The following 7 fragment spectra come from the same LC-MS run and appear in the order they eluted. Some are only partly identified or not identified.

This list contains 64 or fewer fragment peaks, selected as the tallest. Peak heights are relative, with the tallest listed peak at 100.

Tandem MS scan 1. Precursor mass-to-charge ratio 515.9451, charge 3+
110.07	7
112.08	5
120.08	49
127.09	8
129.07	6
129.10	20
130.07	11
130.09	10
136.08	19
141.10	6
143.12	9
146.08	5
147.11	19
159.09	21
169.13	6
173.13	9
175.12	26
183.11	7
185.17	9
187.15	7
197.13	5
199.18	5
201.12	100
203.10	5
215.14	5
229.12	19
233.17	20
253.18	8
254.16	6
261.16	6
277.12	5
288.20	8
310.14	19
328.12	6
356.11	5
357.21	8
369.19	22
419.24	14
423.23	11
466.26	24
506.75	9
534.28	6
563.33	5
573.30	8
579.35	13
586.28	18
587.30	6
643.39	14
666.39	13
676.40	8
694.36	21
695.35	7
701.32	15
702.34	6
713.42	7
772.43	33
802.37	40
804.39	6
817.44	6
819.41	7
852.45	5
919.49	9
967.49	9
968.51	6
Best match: RPDPIDWSLK[Formyl]YK (0.85); something else (0.15)
Peak identities:
110.07	7	?
112.08	5	?
120.08	49	?
127.09	8	?
129.07	6	?
129.10	20	y1-H2O
130.07	11	?
130.09	10	y1-NH3
136.08	19	imm Y
141.10	6	?
143.12	9	?
146.08	5	?
147.11	19	y1
159.09	21	imm W
169.13	6	?
173.13	9	?
175.12	26	?
183.11	7	?
185.17	9	?
187.15	7	?
197.13	5	?
199.18	5	?
201.12	100	?
203.10	5	?
215.14	5	?
229.12	19	?
233.17	20	?
253.18	8	?
254.16	6	b2
261.16	6	?
277.12	5	?
288.20	8	?
310.14	19	?
328.12	6	?
356.11	5	?
357.21	8	?
369.19	22	b3
419.24	14	?
423.23	11	?
466.26	24	?
506.75	9	?
534.28	6	?
563.33	5	?
573.30	8	?
579.35	13	y4
586.28	18	?
587.30	6	?
643.39	14	?
666.39	13	y5
676.40	8	?
694.36	21	b6
695.35	7	y11(2+)
701.32	15	?
702.34	6	?
713.42	7	?
772.43	33	?
802.37	40	?
804.39	6	?
817.44	6	?
819.41	7	?
852.45	5	y6
919.49	9	?
967.49	9	y7
968.51	6	?

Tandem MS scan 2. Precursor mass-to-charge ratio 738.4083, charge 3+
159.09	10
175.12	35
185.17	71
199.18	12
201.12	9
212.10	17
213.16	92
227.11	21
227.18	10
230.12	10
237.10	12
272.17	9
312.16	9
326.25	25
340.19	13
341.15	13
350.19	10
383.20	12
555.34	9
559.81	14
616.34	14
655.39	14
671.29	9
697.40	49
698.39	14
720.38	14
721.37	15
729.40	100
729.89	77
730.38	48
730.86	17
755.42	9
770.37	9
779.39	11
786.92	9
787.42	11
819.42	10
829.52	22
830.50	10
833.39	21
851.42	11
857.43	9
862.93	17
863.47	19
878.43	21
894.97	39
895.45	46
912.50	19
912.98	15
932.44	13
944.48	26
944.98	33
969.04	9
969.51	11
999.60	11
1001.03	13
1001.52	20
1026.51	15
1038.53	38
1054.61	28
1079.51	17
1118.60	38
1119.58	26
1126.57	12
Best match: VLIVSEDPELPYM[Oxidation]RPPLSK[Methyl] (0.25); VLIVSEDPELPYM[Oxidation]R[Methyl]PPLSK (0.05); something else (0.70)
Peak identities (best match):
159.09	10	?
175.12	35	?
185.17	71	a2
199.18	12	?
201.12	9	?
212.10	17	?
213.16	92	b2
227.11	21	?
227.18	10	?
230.12	10	?
237.10	12	?
272.17	9	?
312.16	9	?
326.25	25	b3
340.19	13	PEL internal
341.15	13	?
350.19	10	?
383.20	12	?
555.34	9	y5
559.81	14	y9(2+)
616.34	14	y10(2+)
655.39	14	?
671.29	9	?
697.40	49	y12-CH4SO(2+)
698.39	14	?
720.38	14	y12-H2O(2+)
721.37	15	?
729.40	100	y12(2+)
729.89	77	?
730.38	48	?
730.86	17	?
755.42	9	?
770.37	9	?
779.39	11	?
786.92	9	y13(2+)
787.42	11	y13(2+)+i
819.42	10	?
829.52	22	?
830.50	10	?
833.39	21	?
851.42	11	y14(2+)
857.43	9	?
862.93	17	?
863.47	19	?
878.43	21	?
894.97	39	?
895.45	46	?
912.50	19	?
912.98	15	?
932.44	13	?
944.48	26	y16(2+)
944.98	33	y16(2+)+i
969.04	9	?
969.51	11	?
999.60	11	?
1001.03	13	y17(2+)
1001.52	20	?
1026.51	15	?
1038.53	38	?
1054.61	28	y9-CH4SO
1079.51	17	?
1118.60	38	y9
1119.58	26	?
1126.57	12	?

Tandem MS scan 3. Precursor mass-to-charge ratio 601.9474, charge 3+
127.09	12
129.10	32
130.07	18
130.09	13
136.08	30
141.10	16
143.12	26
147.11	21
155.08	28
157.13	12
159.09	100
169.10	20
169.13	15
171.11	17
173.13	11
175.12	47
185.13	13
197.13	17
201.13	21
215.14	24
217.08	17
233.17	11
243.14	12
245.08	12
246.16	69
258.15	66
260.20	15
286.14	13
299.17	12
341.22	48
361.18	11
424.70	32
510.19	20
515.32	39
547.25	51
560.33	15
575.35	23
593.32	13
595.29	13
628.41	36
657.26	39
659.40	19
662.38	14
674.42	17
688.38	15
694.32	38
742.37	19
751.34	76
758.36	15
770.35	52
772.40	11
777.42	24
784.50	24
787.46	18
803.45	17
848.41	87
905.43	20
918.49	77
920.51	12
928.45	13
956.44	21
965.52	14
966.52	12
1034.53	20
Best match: DEAGHFLWPGFGEN[Deamidated]AR (0.99)
Peak identities:
127.09	12	?
129.10	32	?
130.07	18	?
130.09	13	?
136.08	30	?
141.10	16	?
143.12	26	?
147.11	21	?
155.08	28	?
157.13	12	?
159.09	100	imm W
169.10	20	?
169.13	15	?
171.11	17	?
173.13	11	?
175.12	47	y1
185.13	13	?
197.13	17	?
201.13	21	?
215.14	24	?
217.08	17	a2
233.17	11	?
243.14	12	?
245.08	12	b2
246.16	69	y2
258.15	66	?
260.20	15	?
286.14	13	?
299.17	12	?
341.22	48	?
361.18	11	y3
424.70	32	y8(2+)
510.19	20	b5
515.32	39	?
547.25	51	y5
560.33	15	?
575.35	23	?
593.32	13	?
595.29	13	?
628.41	36	?
657.26	39	b6
659.40	19	?
662.38	14	?
674.42	17	?
688.38	15	?
694.32	38	y6
742.37	19	?
751.34	76	y7
758.36	15	?
770.35	52	b7
772.40	11	?
777.42	24	?
784.50	24	?
787.46	18	?
803.45	17	?
848.41	87	y8
905.43	20	?
918.49	77	?
920.51	12	?
928.45	13	?
956.44	21	b8
965.52	14	?
966.52	12	?
1034.53	20	?

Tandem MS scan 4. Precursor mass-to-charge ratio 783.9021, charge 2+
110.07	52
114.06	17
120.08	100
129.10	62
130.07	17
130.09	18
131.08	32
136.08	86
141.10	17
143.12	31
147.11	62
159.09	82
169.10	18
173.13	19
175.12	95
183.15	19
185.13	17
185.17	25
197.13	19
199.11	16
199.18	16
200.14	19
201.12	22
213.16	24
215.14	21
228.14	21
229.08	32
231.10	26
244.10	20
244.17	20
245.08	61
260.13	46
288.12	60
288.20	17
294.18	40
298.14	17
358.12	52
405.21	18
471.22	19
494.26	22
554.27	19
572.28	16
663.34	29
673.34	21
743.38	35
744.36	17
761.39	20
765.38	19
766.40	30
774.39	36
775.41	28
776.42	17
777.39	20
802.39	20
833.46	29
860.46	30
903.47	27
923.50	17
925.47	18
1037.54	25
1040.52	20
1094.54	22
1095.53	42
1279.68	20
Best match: TE[Carbamidomethyl]LENFIM[Oxidation]QQIK (0.45); [Carbamidomethyl]-TELENFIM[Oxidation]QQIK (0.25); something else (0.30)
Peak identities (best match):
110.07	52	?
114.06	17	?
120.08	100	imm F
129.10	62	y1-H2O
130.07	17	?
130.09	18	y1-NH3
131.08	32	?
136.08	86	?
141.10	17	?
143.12	31	?
147.11	62	y1
159.09	82	?
169.10	18	?
173.13	19	?
175.12	95	?
183.15	19	?
185.13	17	?
185.17	25	?
197.13	19	?
199.11	16	?
199.18	16	?
200.14	19	?
201.12	22	?
213.16	24	?
215.14	21	?
228.14	21	?
229.08	32	?
231.10	26	?
244.10	20	?
244.17	20	?
245.08	61	?
260.13	46	?
288.12	60	b2
288.20	17	?
294.18	40	?
298.14	17	?
358.12	52	?
405.21	18	?
471.22	19	?
494.26	22	?
554.27	19	?
572.28	16	?
663.34	29	y5
673.34	21	?
743.38	35	?
744.36	17	?
761.39	20	?
765.38	19	?
766.40	30	?
774.39	36	?
775.41	28	?
776.42	17	y6
777.39	20	?
802.39	20	?
833.46	29	?
860.46	30	?
903.47	27	?
923.50	17	y7
925.47	18	?
1037.54	25	y8
1040.52	20	?
1094.54	22	?
1095.53	42	?
1279.68	20	y10

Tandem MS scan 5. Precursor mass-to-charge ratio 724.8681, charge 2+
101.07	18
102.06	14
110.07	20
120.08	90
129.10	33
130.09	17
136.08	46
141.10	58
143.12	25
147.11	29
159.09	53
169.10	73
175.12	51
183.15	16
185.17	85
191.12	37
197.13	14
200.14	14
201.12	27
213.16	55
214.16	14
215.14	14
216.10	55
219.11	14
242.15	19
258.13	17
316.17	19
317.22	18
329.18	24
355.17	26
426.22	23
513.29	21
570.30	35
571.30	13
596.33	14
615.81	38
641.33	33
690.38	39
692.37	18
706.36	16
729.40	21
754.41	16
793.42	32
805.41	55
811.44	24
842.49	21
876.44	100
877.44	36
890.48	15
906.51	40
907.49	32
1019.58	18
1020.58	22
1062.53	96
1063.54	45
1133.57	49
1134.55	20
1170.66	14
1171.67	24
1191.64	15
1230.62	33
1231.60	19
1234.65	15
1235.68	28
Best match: AFPAWADTSVLS[Formyl]R (0.35); AFPAWADTS[Formyl]VLSR (0.30); AFPAWADT[Formyl]SVLSR (0.25)
Peak identities (best match):
101.07	18	?
102.06	14	?
110.07	20	?
120.08	90	imm F
129.10	33	?
130.09	17	?
136.08	46	?
141.10	58	?
143.12	25	?
147.11	29	?
159.09	53	imm W
169.10	73	?
175.12	51	y1
183.15	16	?
185.17	85	?
191.12	37	a2
197.13	14	?
200.14	14	?
201.12	27	?
213.16	55	?
214.16	14	?
215.14	14	?
216.10	55	?
219.11	14	b2
242.15	19	?
258.13	17	?
316.17	19	b3
317.22	18	?
329.18	24	?
355.17	26	?
426.22	23	PAWA internal
513.29	21	?
570.30	35	?
571.30	13	?
596.33	14	?
615.81	38	y11(2+)
641.33	33	?
690.38	39	y6
692.37	18	?
706.36	16	?
729.40	21	?
754.41	16	?
793.42	32	?
805.41	55	y7
811.44	24	?
842.49	21	?
876.44	100	y8
877.44	36	?
890.48	15	?
906.51	40	?
907.49	32	?
1019.58	18	?
1020.58	22	?
1062.53	96	y9
1063.54	45	?
1133.57	49	y10
1134.55	20	?
1170.66	14	?
1171.67	24	?
1191.64	15	?
1230.62	33	y11
1231.60	19	?
1234.65	15	?
1235.68	28	?

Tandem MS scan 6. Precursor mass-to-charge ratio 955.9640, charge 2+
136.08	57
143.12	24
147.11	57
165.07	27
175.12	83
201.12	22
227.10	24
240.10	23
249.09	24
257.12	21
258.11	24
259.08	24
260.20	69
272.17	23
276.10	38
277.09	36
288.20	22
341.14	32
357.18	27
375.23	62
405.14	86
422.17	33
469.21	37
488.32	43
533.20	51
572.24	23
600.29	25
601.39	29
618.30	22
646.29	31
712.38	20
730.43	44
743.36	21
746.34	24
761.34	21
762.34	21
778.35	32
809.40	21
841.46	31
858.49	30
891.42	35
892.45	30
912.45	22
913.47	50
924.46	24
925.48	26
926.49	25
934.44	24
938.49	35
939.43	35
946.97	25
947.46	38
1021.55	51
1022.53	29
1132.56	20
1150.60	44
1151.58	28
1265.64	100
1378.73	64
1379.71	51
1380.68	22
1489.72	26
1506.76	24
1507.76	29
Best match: M[Oxidation]QQ[Deamidated]QLDEYQELLDIK (0.50); M[Oxidation]Q[Deamidated]QQLDEYQELLDIK (0.45)
Peak identities (best match):
136.08	57	imm Y
143.12	24	?
147.11	57	y1
165.07	27	?
175.12	83	?
201.12	22	?
227.10	24	?
240.10	23	?
249.09	24	?
257.12	21	?
258.11	24	QQ[Deamidated] internal
259.08	24	b2-NH3
260.20	69	y2
272.17	23	?
276.10	38	b2
277.09	36	?
288.20	22	?
341.14	32	?
357.18	27	QLD internal
375.23	62	?
405.14	86	b3
422.17	33	?
469.21	37	b4-CH4SO
488.32	43	?
533.20	51	b4
572.24	23	?
600.29	25	?
601.39	29	y5
618.30	22	?
646.29	31	b5
712.38	20	?
730.43	44	y6
743.36	21	?
746.34	24	?
761.34	21	?
762.34	21	?
778.35	32	?
809.40	21	y13-H2O(2+)
841.46	31	y7-NH3
858.49	30	y7
891.42	35	?
892.45	30	?
912.45	22	?
913.47	50	?
924.46	24	?
925.48	26	?
926.49	25	?
934.44	24	?
938.49	35	?
939.43	35	?
946.97	25	parent-H2O(2+)
947.46	38	parent-H2O(2+)+i
1021.55	51	y8
1022.53	29	?
1132.56	20	?
1150.60	44	y9
1151.58	28	?
1265.64	100	y10
1378.73	64	y11
1379.71	51	?
1380.68	22	?
1489.72	26	y12-NH3
1506.76	24	y12
1507.76	29	y12+i

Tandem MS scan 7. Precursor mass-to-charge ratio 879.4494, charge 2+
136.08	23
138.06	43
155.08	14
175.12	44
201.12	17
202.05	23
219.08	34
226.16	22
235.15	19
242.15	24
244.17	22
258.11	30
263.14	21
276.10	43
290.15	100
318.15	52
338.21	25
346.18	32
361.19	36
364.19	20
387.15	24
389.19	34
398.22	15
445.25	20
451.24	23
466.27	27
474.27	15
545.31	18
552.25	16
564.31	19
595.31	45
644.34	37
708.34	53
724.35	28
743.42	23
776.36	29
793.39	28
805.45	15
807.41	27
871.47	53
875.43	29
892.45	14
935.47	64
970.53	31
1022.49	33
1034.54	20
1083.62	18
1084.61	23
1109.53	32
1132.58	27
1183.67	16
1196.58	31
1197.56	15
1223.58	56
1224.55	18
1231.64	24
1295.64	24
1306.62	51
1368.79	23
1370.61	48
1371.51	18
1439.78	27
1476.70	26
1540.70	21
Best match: QLLQ[Ammonia-loss]EEVGAVGVETM[Oxidation]R (0.60); Q[Ammonia-loss]LLQEEVGAVGVETM[Oxidation]R (0.05); something else (0.35)
Peak identities (best match):
136.08	23	?
138.06	43	?
155.08	14	?
175.12	44	y1
201.12	17	?
202.05	23	?
219.08	34	?
226.16	22	?
235.15	19	?
242.15	24	b2
244.17	22	?
258.11	30	?
263.14	21	?
276.10	43	?
290.15	100	?
318.15	52	?
338.21	25	b3-NH3
346.18	32	?
361.19	36	?
364.19	20	?
387.15	24	?
389.19	34	?
398.22	15	?
445.25	20	?
451.24	23	?
466.27	27	b4
474.27	15	?
545.31	18	?
552.25	16	y4
564.31	19	?
595.31	45	b5
644.34	37	y6-CH4SO
708.34	53	y6
724.35	28	b6
743.42	23	?
776.36	29	?
793.39	28	?
805.45	15	?
807.41	27	y7
871.47	53	y9-CH4SO
875.43	29	?
892.45	14	?
935.47	64	y9
970.53	31	?
1022.49	33	?
1034.54	20	y10
1083.62	18	?
1084.61	23	?
1109.53	32	?
1132.58	27	?
1183.67	16	?
1196.58	31	?
1197.56	15	?
1223.58	56	?
1224.55	18	?
1231.64	24	?
1295.64	24	?
1306.62	51	?
1368.79	23	?
1370.61	48	?
1371.51	18	?
1439.78	27	?
1476.70	26	?
1540.70	21	?

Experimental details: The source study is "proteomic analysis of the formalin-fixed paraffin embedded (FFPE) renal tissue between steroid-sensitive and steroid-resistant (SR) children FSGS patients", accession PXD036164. The sample was prepared from Homo sapiens. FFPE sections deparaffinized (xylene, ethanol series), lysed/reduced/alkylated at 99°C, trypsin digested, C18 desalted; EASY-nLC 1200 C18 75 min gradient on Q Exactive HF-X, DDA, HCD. Conditions of this sample: material: kidney biopsy, formalin-fixed paraffin-embedded; clinical group: focal segmental glomerulosclerosis (children). The protease used was trypsin. Precursors were fragmented using HCD.